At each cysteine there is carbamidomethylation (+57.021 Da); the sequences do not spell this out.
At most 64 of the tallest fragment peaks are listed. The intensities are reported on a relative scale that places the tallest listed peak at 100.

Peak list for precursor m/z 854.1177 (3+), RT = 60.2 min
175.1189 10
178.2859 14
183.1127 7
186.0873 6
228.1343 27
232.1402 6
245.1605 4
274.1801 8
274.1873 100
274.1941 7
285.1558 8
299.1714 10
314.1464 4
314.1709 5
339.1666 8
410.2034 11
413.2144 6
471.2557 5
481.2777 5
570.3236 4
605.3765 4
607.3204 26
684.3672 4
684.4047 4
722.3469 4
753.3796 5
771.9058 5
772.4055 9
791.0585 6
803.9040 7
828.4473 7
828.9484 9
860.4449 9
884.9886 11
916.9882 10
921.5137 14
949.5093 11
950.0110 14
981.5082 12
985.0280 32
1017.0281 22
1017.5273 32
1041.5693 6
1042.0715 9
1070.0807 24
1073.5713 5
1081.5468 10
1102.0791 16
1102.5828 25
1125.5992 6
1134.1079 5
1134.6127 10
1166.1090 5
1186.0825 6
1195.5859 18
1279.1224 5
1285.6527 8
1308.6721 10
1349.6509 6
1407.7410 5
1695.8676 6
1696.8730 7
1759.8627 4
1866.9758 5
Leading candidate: AASQLVNPGESVVINCGSTAFLLGR (0.90)
Theoretical neutral mass: 2559.3115 Da
Precursor mass error: +7.7 ppm
Share of listed intensity explained: 19%
Organism: Escherichia coli
Precursor neutral mass: 2559.331 Da
Order taken from the database: A1-S3, P8-V12, G17-A20, F21-L23
What each peak is: y1 = 175.1189; y2 = 232.1402; b5 = 471.2557; b6 = 570.3236; y5 = 605.3765; b7 = 684.3672; y9 = 921.5137; y10 = 1081.5468; y21^2+ = 1102.0791; y21^2+ 13C = 1102.5828; y22^2+ = 1166.1090; y11 = 1195.5859; y12 = 1308.6721; y13 = 1407.7410

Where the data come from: Source species: Escherichia coli. The study develops and validates false-discovery-rate estimation for protein-protein interactions identified by crosslinking mass spectrometry in E. coli. In this dataset, complexes affinity-purified from E. coli K12 strains with endogenously SPA-tagged RpoB, NusG or YacL were crosslinked with the photoactivatable crosslinker sulfo-SDA. Crosslinked peptides were separated by size exclusion and acquired per fraction in duplicate injections to map the binding site of YacL on RNA polymerase. Anti-FLAG pulldown with TEV elution; sulfo-SDA crosslinking (50-1000 µM) with UV stimulation at 365 nm; LysC/trypsin digestion; Superdex peptide SEC fractionation; nanoLC on 50 cm EASY-Spray C18; Orbitrap Fusion Lumos DDA with HCD; xiSEARCH. Peptides were produced with trypsin as the protease. Spectra from Orbitrap Fusion Lumos.